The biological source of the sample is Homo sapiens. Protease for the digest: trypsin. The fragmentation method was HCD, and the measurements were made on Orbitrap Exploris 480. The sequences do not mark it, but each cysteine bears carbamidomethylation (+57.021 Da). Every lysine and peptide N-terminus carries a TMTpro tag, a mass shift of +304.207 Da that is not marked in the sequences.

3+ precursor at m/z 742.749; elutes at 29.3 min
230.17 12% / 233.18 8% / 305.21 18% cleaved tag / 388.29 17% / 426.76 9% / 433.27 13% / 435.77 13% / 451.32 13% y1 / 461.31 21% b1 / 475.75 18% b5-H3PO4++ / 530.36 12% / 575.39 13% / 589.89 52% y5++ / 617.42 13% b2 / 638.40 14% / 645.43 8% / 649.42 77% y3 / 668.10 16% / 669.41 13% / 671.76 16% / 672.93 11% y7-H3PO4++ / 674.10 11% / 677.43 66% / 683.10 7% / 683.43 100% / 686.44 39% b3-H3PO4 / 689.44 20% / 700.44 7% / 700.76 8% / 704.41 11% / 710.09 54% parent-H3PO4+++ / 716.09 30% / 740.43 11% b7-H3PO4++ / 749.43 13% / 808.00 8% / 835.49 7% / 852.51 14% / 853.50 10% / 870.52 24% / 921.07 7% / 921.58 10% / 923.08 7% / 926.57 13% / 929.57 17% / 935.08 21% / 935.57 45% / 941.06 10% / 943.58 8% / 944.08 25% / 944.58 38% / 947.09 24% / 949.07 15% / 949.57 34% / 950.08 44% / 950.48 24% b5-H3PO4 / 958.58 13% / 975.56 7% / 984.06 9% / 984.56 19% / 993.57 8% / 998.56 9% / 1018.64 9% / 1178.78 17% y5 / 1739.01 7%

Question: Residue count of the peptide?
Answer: Number of residues: 10.

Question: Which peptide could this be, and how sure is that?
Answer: RRS[Phospho]PS[Phospho]PKPTK
Confidence: 99%
Alternative assignments: none close

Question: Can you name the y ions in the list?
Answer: y1, y3 and y5.

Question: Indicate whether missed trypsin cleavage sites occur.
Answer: Missed sites: 2, after R1 and R2.